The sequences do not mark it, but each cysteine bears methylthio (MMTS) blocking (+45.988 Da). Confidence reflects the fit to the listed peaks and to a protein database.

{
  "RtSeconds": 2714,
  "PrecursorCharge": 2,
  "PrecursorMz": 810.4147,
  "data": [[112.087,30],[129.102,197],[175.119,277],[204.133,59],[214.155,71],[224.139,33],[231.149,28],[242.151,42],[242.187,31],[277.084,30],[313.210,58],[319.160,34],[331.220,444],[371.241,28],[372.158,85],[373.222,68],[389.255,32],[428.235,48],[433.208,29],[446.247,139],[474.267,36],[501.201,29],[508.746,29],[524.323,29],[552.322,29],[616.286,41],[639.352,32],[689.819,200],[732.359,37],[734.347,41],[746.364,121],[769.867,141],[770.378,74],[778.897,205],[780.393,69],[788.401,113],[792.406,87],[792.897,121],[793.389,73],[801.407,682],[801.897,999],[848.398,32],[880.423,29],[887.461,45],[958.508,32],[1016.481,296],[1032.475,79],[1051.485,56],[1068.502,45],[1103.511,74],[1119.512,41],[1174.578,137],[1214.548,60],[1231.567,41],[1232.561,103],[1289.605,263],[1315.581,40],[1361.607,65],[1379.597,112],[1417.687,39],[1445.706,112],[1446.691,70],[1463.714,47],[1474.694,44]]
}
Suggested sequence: KLFYSTFATDDRR
Est. probability: 99%
Precursor error: +2.8 ppm
Share of listed intensity explained: 61%
Bond coverage: 11 of 12
Observed mass: 1618.815 Da
Order not fixed by the main ion series: T9-D10
Peak annotations:
y1 +R	175.119
y2 +R	331.220
y3 +D	446.247
y7	880.423
y9 +ST	1068.502
y10 +Y	1231.567
y10++	616.286
y11++ +F	689.819
y12++ +L	746.364
b2 +KL	242.187
b3 +F	389.255
b4 +Y	552.322
b5 +S	639.352
b7 +TF	887.461
b8 +A	958.508
b10 +TD	1174.578
b11 +D	1289.605
b12 +R	1445.706
y2-H2O	313.210
y3-H2O	428.235
y9-NH3	1051.485
y10-NH3	1214.548
y11-NH3	1361.607
y12-NH3	1474.694
b3-H2O	371.241
a4	524.323
p-H2O++	801.407
p-NH3++	801.897
imm R-NH3	112.087

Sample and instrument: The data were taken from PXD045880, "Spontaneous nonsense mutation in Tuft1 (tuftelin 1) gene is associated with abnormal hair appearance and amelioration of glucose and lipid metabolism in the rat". The biological source of the sample is Rattus norvegicus. Digestion protease: trypsin. Acquisition: HCD on Orbitrap Exploris 480.